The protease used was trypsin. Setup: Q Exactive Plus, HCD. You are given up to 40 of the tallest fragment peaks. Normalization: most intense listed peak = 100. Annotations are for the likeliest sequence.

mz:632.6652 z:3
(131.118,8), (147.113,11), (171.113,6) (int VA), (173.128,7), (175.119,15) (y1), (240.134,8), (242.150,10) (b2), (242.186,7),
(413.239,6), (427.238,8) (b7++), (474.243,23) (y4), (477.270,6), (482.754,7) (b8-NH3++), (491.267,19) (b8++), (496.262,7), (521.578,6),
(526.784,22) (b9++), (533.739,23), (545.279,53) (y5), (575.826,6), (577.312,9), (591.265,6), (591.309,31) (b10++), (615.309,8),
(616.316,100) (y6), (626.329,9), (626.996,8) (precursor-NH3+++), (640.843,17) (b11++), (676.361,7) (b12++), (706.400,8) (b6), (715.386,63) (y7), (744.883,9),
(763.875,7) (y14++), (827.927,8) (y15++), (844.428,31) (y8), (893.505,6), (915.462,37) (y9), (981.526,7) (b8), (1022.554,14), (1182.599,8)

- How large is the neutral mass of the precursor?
  With 1.00728 as the proton mass, (m/z − 1.00728) × 3 = 1894.974 Da.

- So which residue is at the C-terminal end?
  That is arginine (R).

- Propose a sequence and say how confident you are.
  LQKHQAFQAEVAANQGR, probability 0.99